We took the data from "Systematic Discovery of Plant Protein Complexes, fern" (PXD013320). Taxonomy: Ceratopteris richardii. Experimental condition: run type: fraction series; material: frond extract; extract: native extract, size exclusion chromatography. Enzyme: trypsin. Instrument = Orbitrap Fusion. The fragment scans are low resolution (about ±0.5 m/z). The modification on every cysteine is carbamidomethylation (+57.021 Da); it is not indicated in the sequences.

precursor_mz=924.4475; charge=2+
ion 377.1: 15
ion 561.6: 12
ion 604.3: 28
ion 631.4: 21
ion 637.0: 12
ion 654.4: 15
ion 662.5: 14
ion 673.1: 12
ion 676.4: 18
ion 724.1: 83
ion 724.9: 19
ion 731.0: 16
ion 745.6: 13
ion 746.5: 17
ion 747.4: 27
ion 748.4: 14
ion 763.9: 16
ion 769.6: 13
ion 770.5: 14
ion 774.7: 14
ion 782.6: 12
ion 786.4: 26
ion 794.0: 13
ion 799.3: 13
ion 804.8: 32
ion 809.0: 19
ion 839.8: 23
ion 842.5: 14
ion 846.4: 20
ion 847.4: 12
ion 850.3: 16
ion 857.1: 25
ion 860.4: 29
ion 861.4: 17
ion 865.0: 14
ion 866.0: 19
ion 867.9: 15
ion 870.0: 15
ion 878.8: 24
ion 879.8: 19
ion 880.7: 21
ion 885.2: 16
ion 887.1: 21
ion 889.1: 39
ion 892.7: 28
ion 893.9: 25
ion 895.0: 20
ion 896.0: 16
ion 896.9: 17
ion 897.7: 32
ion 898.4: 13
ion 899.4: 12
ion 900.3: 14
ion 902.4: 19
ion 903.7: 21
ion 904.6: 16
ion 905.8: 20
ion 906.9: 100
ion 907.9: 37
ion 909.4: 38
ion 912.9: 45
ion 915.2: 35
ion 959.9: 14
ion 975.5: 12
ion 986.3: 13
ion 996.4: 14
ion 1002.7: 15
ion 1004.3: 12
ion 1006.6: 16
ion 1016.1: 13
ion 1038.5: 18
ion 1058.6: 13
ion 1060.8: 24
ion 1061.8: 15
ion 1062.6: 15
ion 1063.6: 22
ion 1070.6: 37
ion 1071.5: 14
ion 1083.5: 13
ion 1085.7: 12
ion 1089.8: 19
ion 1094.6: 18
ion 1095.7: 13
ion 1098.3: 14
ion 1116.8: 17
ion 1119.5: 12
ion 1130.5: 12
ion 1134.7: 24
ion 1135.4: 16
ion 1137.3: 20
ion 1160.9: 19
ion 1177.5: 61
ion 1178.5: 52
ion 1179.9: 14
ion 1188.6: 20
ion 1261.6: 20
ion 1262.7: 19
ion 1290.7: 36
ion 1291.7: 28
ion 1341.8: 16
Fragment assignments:
  377.1 y3+
  676.4 y6+
  747.4 y7+
  846.4 y8+
  1062.6 y10+
  1177.5 y11+
  1290.7 y12+
  782.6 y15++
  786.4 b8+
  654.4 b7-NH3+
  898.4 b9-NH3+
  1083.5 b11-H2O+
  748.4 y7+ iso1
  847.4 y8+ iso1
  1178.5 y11+ iso1
  1291.7 y12+ iso1
Peptide candidates:
1. IGNSGEIDESVADAITEK | almost certain
Elemental formula: C76H126N20O33
Calculated monoisotopic mass: 1846.8796 Da
Bond coverage: 8 of 17
Protein's organism: Ceratopteris richardii
Termini: one end was not made by the enzyme
Stretches of unproven order: I1-N3, S4-E6, E9-S10, D13-I15, T16-K18